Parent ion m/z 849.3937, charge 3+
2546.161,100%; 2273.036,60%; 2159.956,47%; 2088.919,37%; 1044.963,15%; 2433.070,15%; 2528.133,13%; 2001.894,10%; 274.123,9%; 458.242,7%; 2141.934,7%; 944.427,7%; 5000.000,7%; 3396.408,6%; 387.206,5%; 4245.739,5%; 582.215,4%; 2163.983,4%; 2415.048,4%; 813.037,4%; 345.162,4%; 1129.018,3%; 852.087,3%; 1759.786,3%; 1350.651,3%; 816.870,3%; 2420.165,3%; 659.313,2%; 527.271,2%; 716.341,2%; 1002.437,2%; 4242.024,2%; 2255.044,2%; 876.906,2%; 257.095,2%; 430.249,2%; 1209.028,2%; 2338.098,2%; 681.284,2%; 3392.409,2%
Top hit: IC(cam)IASNGAQNAHISAEDLVSC(cam)C(cam)R
P(correct): 0.99
PTMs: carbamidomethylation on C2, carbamidomethylation on C21 and carbamidomethylation on C22
Error: +4.7 ppm
Intensity explained: 85%
Bonds covered: 12 of 22
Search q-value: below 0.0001
Protein: Cathepsin B-like cysteine proteinase (XAT740_LOCUS24604, A0A814XMF8)
Location: 127-149
Observed mass: 2545.159 Da
Fragment annotation:
b2 274.123
internal C(cam)IA 345.162
b3 387.206
a4 430.249
b4 458.242
b5-18 527.271
y4 582.215
b6 659.313
y5 681.284
b7 716.341
b17^2+ 876.906
y17^2+ 944.427
y19^2+ 1044.963
b13 1350.651
y15 1759.786
y18 2001.894
y19 2088.919
y20-18 2141.934
y20 2159.956
y21-18 2255.044
y21 2273.036
y22-18 2415.048
y22 2433.070
prec 2546.161

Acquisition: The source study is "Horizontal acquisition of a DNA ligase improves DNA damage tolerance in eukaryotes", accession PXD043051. The specimen is from Adineta vaga. Recorded for this sample: material: whole animal soluble protein extract. The proteins underwent trypsin digestion. Mass spectrometer: timsTOF Pro.